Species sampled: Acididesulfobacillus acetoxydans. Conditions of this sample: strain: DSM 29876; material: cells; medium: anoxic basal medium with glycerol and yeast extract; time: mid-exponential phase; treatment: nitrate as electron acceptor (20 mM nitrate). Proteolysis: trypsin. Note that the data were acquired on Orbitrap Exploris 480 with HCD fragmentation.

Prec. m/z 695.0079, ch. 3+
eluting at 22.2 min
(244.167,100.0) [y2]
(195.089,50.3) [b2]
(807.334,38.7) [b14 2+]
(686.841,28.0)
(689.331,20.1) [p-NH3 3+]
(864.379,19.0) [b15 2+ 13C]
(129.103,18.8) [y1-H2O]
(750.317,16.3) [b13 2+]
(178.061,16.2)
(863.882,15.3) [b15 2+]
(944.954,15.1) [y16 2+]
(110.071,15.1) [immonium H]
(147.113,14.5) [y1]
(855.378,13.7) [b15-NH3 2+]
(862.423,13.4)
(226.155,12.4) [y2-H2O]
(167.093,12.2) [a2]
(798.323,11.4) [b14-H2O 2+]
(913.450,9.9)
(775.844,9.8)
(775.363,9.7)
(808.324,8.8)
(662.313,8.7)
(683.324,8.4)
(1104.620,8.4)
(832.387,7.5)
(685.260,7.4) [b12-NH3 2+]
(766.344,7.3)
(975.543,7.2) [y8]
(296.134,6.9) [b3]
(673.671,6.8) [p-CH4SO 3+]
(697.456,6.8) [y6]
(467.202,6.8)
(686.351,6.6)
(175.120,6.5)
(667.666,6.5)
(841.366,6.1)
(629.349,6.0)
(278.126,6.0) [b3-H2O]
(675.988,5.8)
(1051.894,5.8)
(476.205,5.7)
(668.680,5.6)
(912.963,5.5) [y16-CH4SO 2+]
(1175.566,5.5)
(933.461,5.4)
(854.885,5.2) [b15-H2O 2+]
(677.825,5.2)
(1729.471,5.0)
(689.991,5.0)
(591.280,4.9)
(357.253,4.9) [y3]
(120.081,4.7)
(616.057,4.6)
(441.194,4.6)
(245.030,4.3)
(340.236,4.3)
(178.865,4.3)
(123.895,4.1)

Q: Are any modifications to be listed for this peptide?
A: Yes, oxidation on M5.

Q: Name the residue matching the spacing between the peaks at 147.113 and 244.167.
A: The two peaks differ by 97.054; this matches proline (P), residue mass 97.053.

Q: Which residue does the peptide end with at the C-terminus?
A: K = lysine.

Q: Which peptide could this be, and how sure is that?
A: GHTEM[Oxidation]VNGHEYDLNLLPK
Estimated probability: 0.99

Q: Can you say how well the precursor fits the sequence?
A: With a calculated m/z of 695.0020, the error comes to +8.6 ppm.

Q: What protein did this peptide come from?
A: Nitrogen regulatory protein P-II (DEACI_2355, A0A8S0W3H4), residues 41 to 58.

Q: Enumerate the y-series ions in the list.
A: y1, y2, y3, y6, y8 and y16.

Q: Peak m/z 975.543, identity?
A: The signal at m/z 975.543 corresponds to y8, namely the last 8 residues (YDLNLLPK), charge 1+.